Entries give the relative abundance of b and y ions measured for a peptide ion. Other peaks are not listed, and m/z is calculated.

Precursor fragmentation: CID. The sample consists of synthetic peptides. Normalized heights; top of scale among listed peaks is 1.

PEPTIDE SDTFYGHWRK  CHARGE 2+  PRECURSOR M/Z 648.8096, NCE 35
1209.580 [0.001] [y9]
1150.506 [0.031] [b9]
1094.553 [0.018] [y8]
994.405 [0.048] [b8]
993.505 [0.049] [y7]
846.437 [0.234] [y6]
808.326 [0.085] [b7]
683.374 [0.313] [y5]
671.267 [0.010] [b6]
626.352 [0.276] [y4]
614.246 [0.056] [b5]
605.294 [0.084] [y9 2+]
575.757 [0.209] [b9 2+]
547.780 [1.000] [y8 2+]
497.706 [0.090] [b8 2+]
497.256 [0.090] [y7 2+]
489.293 [0.130] [y3]
451.182 [0.028] [b4]
423.722 [0.075] [y6 2+]
404.667 [0.011] [b7 2+]
342.190 [0.010] [y5 2+]
304.114 [0.061] [b3]
303.214 [0.035] [y2]
203.066 [0.010] [b2]

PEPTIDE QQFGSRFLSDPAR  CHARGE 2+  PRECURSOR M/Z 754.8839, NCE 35
1380.702 [0.001] [y12]
1334.649 [0.014] [b12]
1263.612 [0.001] [b11]
1252.643 [0.002] [y11]
1166.559 [1.000] [b10]
1105.575 [0.001] [y10]
1051.532 [0.008] [b9]
1048.553 [0.001] [y9]
964.500 [0.006] [b8]
961.521 [0.001] [y8]
851.416 [0.003] [b7]
805.420 [0.017] [y7]
704.347 [0.006] [b6]
690.855 [0.008] [y12 2+]
667.828 [0.004] [b12 2+]
658.352 [0.011] [y6]
632.309 [0.001] [b11 2+]
626.825 [0.006] [y11 2+]
583.783 [0.003] [b10 2+]
553.291 [0.002] [y10 2+]
548.246 [0.002] [b5]
545.268 [0.007] [y5]
526.270 [0.001] [b9 2+]
481.264 [0.001] [y8 2+]
461.214 [0.001] [b4]
458.236 [0.004] [y4]
426.212 [0.001] [b7 2+]
404.193 [0.002] [b3]
403.214 [0.001] [y7 2+]
343.209 [0.581] [y3]
329.680 [0.001] [y6 2+]
257.124 [0.002] [b2]
246.156 [0.002] [y2]

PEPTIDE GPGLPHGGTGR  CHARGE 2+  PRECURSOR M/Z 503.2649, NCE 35
948.501 [0.001] [y10]
851.448 [0.020] [y9]
831.411 [0.007] [b10]
794.427 [0.016] [y8]
774.389 [0.008] [b9]
681.343 [1.000] [y7]
673.342 [0.005] [b8]
616.320 [0.014] [b7]
584.290 [0.039] [y6]
559.299 [0.041] [b6]
474.754 [0.027] [y10 2+]
447.231 [0.088] [y5]
426.228 [0.073] [y9 2+]
422.240 [0.015] [b5]
416.209 [0.003] [b10 2+]
397.717 [0.054] [y8 2+]
390.210 [0.019] [y4]
387.698 [0.006] [b9 2+]
341.175 [0.132] [y7 2+]
337.174 [0.001] [b8 2+]
333.188 [0.021] [y3]
325.187 [0.174] [b4]
292.649 [0.051] [y6 2+]
280.153 [0.041] [b6 2+]
232.140 [0.005] [y2]
224.119 [0.003] [y5 2+]
212.103 [0.095] [b3]
175.119 [0.007] [y1]
155.081 [0.020] [b2]

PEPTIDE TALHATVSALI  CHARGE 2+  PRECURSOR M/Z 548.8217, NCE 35
995.588 [0.001] [y10]
965.541 [0.210] [b10]
924.551 [0.008] [y9]
852.457 [0.337] [b9]
811.467 [0.003] [y8]
781.420 [0.036] [b8]
694.388 [0.094] [b7]
674.408 [0.004] [y7]
603.371 [0.005] [y6]
595.320 [0.019] [b6]
502.324 [0.015] [y5]
498.298 [0.002] [y10 2+]
494.272 [0.008] [b5]
483.274 [1.000] [b10 2+]
462.779 [0.002] [y9 2+]
426.732 [0.214] [b9 2+]
423.235 [0.009] [b4]
406.237 [0.001] [y8 2+]
403.255 [0.053] [y4]
391.214 [0.002] [b8 2+]
347.698 [0.001] [b7 2+]
316.223 [0.010] [y3]
298.164 [0.001] [b6 2+]
286.176 [0.001] [b3]
245.186 [0.070] [y2]
173.092 [0.002] [b2]

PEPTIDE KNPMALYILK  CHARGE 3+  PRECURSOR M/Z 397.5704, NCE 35
948.559 [0.001] [y8]
931.507 [0.012] [b8]
818.423 [0.027] [b7]
720.465 [0.181] [y6]
655.360 [0.234] [b6]
649.428 [0.220] [y5]
542.276 [0.631] [b5]
536.344 [1.000] [y4]
522.799 [0.065] [b9 2+]
474.783 [0.017] [y8 2+]
471.238 [0.175] [b4]
466.257 [0.069] [b8 2+]
426.257 [0.010] [y7 2+]
409.715 [0.114] [b7 2+]
373.281 [0.321] [y3]
360.736 [0.093] [y6 2+]
340.198 [0.062] [b3]
328.183 [0.268] [b6 2+]
325.218 [0.361] [y5 2+]
271.641 [0.159] [b5 2+]
268.676 [0.321] [y4 2+]
260.197 [0.111] [y2]
243.145 [0.024] [b2]
236.123 [0.062] [b4 2+]
187.144 [0.055] [y3 2+]
147.113 [0.087] [y1]